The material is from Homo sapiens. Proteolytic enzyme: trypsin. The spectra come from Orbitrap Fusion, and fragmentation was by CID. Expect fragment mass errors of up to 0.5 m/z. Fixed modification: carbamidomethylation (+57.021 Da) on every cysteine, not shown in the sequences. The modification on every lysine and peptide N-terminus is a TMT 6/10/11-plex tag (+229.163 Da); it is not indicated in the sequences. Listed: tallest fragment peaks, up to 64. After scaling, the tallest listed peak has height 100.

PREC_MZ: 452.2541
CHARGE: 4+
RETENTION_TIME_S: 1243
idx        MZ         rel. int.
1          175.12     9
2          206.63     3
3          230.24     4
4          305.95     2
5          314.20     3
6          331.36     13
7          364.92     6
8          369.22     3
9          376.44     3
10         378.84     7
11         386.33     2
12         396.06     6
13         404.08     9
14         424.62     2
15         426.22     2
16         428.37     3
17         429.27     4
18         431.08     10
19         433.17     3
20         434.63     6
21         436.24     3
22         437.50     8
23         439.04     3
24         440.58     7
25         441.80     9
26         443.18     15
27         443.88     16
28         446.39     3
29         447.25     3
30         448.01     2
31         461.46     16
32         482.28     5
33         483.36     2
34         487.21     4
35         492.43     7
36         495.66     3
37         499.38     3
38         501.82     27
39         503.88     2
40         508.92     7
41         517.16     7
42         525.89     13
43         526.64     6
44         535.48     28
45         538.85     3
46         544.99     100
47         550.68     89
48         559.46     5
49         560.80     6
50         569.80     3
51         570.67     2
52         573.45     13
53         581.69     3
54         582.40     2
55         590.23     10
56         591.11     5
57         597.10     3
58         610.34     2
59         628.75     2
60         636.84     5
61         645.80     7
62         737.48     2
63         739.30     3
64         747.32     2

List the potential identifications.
{"RIQEEMEKER": "confident, 99%"}

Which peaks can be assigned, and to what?
544.99 b9^3, 501.82 b8^3, 461.46 y5^2, 443.18 b5^2, 573.45 b7^2, 331.36 y3^2, 525.89 y6^2, 590.23 y7^2, 175.12 y1, 499.38 b2, 386.33 b1

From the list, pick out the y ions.
y1, y3, y5, y6 and y7.